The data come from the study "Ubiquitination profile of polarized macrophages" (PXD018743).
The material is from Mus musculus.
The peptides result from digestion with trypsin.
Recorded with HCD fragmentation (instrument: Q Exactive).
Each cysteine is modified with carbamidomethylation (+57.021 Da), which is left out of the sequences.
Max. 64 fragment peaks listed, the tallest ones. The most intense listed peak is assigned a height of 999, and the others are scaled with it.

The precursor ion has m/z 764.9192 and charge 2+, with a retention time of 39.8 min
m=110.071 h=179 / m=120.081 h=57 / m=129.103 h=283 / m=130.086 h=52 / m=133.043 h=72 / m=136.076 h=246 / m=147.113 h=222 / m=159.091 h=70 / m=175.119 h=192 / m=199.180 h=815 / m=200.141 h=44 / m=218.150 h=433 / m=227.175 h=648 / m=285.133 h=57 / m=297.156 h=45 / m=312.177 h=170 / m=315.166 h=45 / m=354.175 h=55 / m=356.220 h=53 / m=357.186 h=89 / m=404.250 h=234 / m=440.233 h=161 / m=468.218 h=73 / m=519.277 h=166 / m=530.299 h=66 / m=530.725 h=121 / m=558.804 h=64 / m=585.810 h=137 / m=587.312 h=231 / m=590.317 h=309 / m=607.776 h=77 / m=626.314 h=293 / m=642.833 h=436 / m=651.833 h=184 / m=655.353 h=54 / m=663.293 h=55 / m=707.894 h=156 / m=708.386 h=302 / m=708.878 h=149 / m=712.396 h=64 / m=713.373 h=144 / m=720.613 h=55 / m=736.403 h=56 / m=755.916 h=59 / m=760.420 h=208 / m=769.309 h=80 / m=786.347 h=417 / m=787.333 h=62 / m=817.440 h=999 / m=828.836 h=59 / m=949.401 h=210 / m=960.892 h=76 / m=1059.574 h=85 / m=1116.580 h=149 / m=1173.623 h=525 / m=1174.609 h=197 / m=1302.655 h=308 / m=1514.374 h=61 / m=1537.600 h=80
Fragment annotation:
817.44 y9
199.18 a2
227.18 b2
1173.62 y12
642.83 y13-H2O++
218.15 y2
590.32 y6
1302.66 y13
708.39 y14++
129.10 y1-H2O
404.25 y4
587.31 y12++
147.11 y1
760.42 y8
651.83 y13++
519.28 y5
1116.58 y11
357.19 internal GGK[GG]
1059.57 y10
530.30 y10++
558.80 y11++
712.40 b6
755.92 prec-H2O++
356.22 b3
130.09 y1-NH3
200.14 y2-H2O
Best match: LLEGGK[GG]GGIADSVAK [99%]
Modified residues: a diglycine remnant of ubiquitin on K6; Calculated monoisotopic mass: 1527.8257 Da; Explained intensity: 64%; Cleavages seen: 12 of 14; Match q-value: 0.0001; From protein: Rab3 GTPase-activating protein non-catalytic subunit (Rab3gap2, Q8BMG7); Position in protein: 928-942; Precursor neutral mass: 1527.824 Da; Order not shown by the fragments: G8-I9, S12-V13